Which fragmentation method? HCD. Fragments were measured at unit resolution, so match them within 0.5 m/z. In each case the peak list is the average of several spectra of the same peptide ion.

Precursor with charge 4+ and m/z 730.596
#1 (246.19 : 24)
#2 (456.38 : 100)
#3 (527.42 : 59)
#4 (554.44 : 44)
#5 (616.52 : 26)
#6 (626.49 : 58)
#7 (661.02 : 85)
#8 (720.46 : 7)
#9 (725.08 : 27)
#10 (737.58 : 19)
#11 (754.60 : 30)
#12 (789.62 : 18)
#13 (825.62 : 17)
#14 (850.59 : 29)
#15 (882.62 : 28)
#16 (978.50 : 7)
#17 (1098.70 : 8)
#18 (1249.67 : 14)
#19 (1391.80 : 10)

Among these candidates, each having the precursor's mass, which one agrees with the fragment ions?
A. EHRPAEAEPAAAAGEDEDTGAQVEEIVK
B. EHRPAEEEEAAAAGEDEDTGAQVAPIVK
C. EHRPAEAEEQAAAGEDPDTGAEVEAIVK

(B)

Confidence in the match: 0.98
Identified fragments:
  246.19 y2
  456.38 y4
  527.42 y5
  554.44 b9²⁺
  616.52 b11-H2O²⁺
  626.49 y6
  661.02 b12²⁺
  720.46 b6
  725.08 b14²⁺
  737.58 y7-NH3
  754.60 y7
  789.62 b15²⁺
  825.62 y8
  882.62 y9
  978.50 b8
  1098.70 y11
  1249.67 b11
  1391.80 b13